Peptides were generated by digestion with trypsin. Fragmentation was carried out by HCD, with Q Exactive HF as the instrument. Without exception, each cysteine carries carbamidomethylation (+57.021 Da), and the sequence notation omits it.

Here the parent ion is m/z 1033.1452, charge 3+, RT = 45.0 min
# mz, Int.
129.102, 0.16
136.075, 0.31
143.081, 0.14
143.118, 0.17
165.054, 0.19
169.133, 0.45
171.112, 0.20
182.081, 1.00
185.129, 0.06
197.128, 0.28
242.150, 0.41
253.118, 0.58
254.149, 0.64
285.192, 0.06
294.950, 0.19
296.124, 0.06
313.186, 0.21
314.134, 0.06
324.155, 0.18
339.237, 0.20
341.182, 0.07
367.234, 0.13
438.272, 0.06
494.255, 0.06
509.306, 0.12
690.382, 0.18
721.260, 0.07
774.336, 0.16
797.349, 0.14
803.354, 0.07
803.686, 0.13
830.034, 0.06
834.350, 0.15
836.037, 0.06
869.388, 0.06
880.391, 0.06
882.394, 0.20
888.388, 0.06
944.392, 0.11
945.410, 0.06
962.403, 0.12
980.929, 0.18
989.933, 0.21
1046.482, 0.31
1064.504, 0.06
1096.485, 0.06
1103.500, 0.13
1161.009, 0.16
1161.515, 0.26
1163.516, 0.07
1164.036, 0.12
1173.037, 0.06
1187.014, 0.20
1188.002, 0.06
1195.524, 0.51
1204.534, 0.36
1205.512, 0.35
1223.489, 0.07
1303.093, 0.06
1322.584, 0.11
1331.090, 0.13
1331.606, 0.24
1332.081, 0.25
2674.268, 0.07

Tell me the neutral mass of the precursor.
With 1.00728 as the proton mass, (m/z − 1.00728) × 3 = 3096.414 Da.

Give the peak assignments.
y1: 182.08
internal-PVG: 254.15
y2: 253.12
b22-H2O^2+: 1195.52
internal-PV-CO: 169.13
internal-IQ: 242.15
b22^2+: 1204.53
b19^2+: 1046.48
immonium Y: 136.08
internal-PV: 197.13
b21^2+ isotope: 1161.52
internal-GLAA: 313.19
b18^2+: 989.93
b15^2+: 882.39
internal-GL: 171.11
y7: 690.38
y3: 324.16
b18-H2O^2+: 980.93
internal-GL-CO: 143.12
b21^2+: 1161.01
b7: 834.35
internal-AA: 143.08
internal-PVGL: 367.23
b20^2+: 1103.50
b25^2+: 1331.09
b8: 962.40
internal-PVGLAA: 509.31
b8-H2O: 944.39
b25-NH3^2+: 1322.58
b10: 1223.49
internal-KPD: 341.18
b6: 721.26
internal-PVGLA: 438.27
internal-AL: 185.13
internal-PDT: 314.13
internal-PDT-H2O: 296.12
y5: 494.26
b17-H2O^2+: 945.41

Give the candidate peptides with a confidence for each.
ESGYM(+15.99)HIQCTKPDTVGSALNDSPVGLAAY - 99%

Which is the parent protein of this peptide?
Epoxide hydrolase 1 (EPHX1, P07099, Homo sapiens), residues 296 to 324.

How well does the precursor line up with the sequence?
The deviation from the calculated m/z of 1033.1462 is -1.0 ppm.